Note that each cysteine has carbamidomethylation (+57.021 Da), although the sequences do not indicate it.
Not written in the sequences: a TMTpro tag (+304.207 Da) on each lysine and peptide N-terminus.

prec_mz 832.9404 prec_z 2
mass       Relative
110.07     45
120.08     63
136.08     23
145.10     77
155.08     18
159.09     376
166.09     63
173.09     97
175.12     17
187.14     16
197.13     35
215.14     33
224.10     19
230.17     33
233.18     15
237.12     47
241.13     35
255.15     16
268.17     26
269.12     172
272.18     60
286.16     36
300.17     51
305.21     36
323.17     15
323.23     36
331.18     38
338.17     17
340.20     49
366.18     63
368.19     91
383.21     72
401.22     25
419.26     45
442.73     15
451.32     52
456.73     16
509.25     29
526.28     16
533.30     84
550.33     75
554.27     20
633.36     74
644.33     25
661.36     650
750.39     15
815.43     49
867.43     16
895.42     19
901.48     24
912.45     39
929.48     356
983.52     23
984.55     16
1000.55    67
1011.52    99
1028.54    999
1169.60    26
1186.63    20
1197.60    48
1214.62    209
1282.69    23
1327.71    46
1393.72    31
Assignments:
y1 +F	166.09
y2 +A	237.12
y3 +T	338.17
b1 +N	419.26
b2 +N	533.30
b3 +Q	661.36
b5 +PG	815.43
b6 +N	929.48
b7 +V	1028.54
b8 +W	1214.62
b9 +L	1327.71
b3-NH3	644.33
b6-NH3	912.45
b7-NH3	1011.52
b8-NH3	1197.60
a3	633.36
a6	901.48
a7	1000.55
a8	1186.63
TA-CO internal	145.10
PG internal	155.08
TA internal	173.09
LT-CO internal	187.14
LT-H2O internal	197.13
LT internal	215.14
PGN internal	269.12
WL-CO internal	272.18
VW internal	286.16
WL internal	300.17
PGNV internal	368.19
WLT-H2O internal	383.21
WLT internal	401.22
PGNVW internal	554.27
Imm-F	120.08
Imm-W	159.09
tag ion	305.21
Candidate: NNQPGNVWLTAF (confidence 99%)
PTMs: only the fixed ones
Elemental formula: C70[13C]7H114N18[15N]2O21
Calculated mass: 1663.8643 Da
Precursor mass error: +1.2 ppm
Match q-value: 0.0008
Taxon: Python bivittatus
Termini: one end was not made by the enzyme

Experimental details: The sample was taken from Python bivittatus. Digestion was done with trypsin. Instrument | Q Exactive HF-X. The peak lists were processed by MaxQuant, which moves fragments of known charge to their 1+ m/z.